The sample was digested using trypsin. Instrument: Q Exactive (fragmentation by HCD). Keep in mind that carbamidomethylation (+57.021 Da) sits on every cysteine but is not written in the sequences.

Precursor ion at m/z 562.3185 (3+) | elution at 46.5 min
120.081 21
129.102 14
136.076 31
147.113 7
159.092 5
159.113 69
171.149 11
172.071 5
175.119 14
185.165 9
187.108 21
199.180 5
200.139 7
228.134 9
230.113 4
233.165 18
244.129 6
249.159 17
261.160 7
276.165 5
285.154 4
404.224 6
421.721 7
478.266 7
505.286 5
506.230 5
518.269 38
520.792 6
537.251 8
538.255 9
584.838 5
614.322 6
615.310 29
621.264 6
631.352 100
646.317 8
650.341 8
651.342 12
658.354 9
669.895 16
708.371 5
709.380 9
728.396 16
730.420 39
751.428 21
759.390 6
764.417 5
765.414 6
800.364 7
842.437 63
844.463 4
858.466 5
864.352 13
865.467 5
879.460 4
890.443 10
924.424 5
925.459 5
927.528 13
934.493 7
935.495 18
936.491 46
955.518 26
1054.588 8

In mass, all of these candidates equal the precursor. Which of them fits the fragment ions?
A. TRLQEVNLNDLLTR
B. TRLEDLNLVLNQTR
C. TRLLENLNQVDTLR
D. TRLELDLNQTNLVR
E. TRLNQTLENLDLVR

B fits best. Matched b and y ions per candidate: 2 for A, 13 for B, 1 for C, 6 for D and 2 for E.

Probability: 99%
Matched peaks: {"175.119": "y1", "276.165": "y2", "404.224": "y3", "421.721": "b7^2+", "478.266": "b8^2+", "518.269": "y4", "614.322": "y5-NH3", "615.310": "b5", "631.352": "y5", "728.396": "b6", "730.420": "y6", "842.437": "b7", "927.528": "a8", "955.518": "b8", "1054.588": "b9"}